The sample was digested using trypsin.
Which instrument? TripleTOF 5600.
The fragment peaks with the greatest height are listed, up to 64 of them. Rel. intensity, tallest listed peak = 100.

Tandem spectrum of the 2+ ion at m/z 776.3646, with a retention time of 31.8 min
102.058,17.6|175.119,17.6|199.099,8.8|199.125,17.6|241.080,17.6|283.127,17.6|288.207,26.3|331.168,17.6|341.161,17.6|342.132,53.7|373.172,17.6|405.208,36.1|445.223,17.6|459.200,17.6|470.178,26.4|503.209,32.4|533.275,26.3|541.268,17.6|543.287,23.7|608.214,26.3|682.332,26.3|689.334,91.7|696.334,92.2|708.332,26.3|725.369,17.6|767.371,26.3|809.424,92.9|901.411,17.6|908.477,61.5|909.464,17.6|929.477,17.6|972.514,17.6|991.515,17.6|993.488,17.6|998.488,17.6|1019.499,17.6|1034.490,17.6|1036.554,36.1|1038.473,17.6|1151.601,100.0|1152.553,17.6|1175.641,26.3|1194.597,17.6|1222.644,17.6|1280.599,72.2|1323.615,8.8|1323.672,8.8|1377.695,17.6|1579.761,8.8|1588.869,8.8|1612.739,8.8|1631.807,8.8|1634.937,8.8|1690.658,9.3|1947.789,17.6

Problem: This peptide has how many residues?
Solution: 13 residues.

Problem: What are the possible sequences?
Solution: SSPEDQVLYQTER, 99%

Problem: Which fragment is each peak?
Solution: 175.119 (y1 +R), 405.208 (y3 +TE), 533.275 (y4 +Q), 696.334 (y5 +Y), 809.424 (y6 +L), 908.477 (y7 +V), 1036.554 (y8 +Q), 1280.599 (y10 +ED), 689.334 (y11^2 +P), 1019.499 (y8-NH3), 767.371 (p-H2O^2), 342.132 (int. PED)

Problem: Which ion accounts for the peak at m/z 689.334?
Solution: What appears at m/z 689.334 is y11^2, namely the last 11 residues (PEDQVLYQTER), charge 2+.

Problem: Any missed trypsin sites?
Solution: None present.

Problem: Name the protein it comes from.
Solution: Malectin (A0A8C1UCU9), residues 80 to 92; number of other genes with the same peptide: 3.